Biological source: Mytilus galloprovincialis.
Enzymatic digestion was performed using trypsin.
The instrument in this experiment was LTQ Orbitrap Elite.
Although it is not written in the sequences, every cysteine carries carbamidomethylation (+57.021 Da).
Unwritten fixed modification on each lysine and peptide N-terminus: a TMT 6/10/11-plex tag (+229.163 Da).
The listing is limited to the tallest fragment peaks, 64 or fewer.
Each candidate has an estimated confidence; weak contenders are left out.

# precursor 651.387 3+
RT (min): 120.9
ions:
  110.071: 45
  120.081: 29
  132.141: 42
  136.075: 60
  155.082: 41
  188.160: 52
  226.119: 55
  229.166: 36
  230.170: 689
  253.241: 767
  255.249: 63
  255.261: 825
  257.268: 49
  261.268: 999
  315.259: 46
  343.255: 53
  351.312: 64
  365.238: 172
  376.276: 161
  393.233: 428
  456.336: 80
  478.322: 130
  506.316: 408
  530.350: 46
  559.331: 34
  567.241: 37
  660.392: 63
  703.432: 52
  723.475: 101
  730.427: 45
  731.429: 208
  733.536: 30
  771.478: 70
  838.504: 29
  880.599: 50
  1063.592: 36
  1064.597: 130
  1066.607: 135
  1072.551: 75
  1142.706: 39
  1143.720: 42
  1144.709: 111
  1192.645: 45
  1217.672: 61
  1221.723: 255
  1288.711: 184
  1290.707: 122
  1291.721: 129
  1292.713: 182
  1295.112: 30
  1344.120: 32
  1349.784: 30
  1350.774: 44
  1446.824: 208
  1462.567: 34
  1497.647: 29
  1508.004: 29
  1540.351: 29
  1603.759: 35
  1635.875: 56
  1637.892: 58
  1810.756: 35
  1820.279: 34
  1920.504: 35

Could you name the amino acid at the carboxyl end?
It is lysine (K).

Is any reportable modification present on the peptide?
No modifications to list.

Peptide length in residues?
Residues: 11.

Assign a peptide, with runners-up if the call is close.
YLPGAPEDFKK, secure

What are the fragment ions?
imm F 120.081
imm Y 136.075
int. PGA 226.119
cleaved tag 230.170
a1 365.238
y1 376.276
b1 393.233
a2 478.322
b2 506.316
int. PGAPED 567.241
b4 660.392
a5 703.432
b5 731.429
y2 733.536
y3 880.599
b8 1072.551
y6 1221.723
y8 1349.784
y9 1446.824